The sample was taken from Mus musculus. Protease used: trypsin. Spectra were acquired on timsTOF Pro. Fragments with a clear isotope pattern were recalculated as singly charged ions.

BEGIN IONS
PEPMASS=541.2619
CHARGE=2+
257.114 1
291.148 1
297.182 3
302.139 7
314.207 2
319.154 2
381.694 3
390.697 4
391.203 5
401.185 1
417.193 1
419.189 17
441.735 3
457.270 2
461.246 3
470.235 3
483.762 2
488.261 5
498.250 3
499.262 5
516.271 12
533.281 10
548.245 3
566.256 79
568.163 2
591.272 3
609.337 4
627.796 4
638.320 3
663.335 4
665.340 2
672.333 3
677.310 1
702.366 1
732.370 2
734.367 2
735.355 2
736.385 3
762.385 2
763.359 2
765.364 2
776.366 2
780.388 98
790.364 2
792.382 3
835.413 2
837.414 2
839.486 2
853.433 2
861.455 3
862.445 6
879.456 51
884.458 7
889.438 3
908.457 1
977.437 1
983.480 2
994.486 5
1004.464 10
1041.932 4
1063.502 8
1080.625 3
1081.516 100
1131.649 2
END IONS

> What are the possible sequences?
SDVK[+86.0368]FEDR (90%)

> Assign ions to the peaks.
precursor+ (1081.516); y5+ (780.388); y4+ (566.256); y6+ (879.456); y3+ (419.189); b4+ (516.271); b3+ (302.139); y7+ (994.486); b5+ (663.335); y5++ (390.697); y4-H2O+ (548.245); y6-H2O+ (861.455); b6+ (792.382); y5-H2O++ (381.694); b4-H2O+ (498.250); y5-H2O+ (762.385); internal VK[+86.0368] (314.207); y5-NH3+ (763.359)

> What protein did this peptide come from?
Transmembrane 9 superfamily member 3 (Tm9sf3, Q9ET30), residues 198 to 205.

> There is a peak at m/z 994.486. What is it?
At m/z 994.486 the ion is y7+, which denotes the last 7 residues (DVKFEDR), charge 1+.

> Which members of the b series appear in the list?
b3, b4, b5 and b6.